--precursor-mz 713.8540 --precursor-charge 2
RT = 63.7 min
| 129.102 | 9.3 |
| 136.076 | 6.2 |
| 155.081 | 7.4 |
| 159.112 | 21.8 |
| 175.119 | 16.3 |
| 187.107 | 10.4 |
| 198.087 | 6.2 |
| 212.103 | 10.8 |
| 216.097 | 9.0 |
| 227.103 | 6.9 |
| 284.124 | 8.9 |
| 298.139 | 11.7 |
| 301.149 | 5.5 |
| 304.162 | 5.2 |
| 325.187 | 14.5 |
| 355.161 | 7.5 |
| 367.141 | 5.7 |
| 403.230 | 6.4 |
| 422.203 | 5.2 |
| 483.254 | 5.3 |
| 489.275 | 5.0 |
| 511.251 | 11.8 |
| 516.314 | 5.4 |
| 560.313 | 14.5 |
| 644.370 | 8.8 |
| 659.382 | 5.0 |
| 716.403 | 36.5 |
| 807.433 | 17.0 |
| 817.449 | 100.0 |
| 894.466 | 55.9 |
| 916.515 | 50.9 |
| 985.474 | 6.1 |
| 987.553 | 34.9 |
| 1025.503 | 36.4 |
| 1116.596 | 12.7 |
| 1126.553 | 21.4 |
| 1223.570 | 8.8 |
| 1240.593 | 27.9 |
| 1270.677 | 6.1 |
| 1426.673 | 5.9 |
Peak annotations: 136.08 [imm(Y)], 159.11 [a2], 175.12 [y1], 187.11 [b2], 198.09 [int(NT-H2O)], 216.10 [int(NT)], 284.12 [b3-NH3], 301.15 [b3], 304.16 [y2], 403.23 [y3], 516.31 [y4], 644.37 [y5], 807.43 [y6], 894.47 [y7], 1025.50 [y8], 1126.55 [y9], 1223.57 [y10-NH3], 1240.59 [y10]
First choice: SVNTMSYQIVER (prob. 99%)
Calculated monoisotopic mass: 1425.6922 Da; Error: +0.9 ppm; Backbone bonds with an ion: 10 of 11; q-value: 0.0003; From protein: Inorganic pyrophosphatase (g.23626, A0A1B6EPR7); Neutral mass: 1425.693 Da; Cleavage: one end was not made by the enzyme; Residues whose order the peaks leave open: S1-V2

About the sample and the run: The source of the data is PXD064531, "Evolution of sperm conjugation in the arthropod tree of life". The sample: organism: Cuerna striata; material: spermatostyles (pooled from several males); extract: SDS-PAGE gel slice, in-gel tryptic digest; fraction: gel slice 4. Digestion of the proteins employed trypsin. For these measurements the instrument was Orbitrap Fusion Lumos.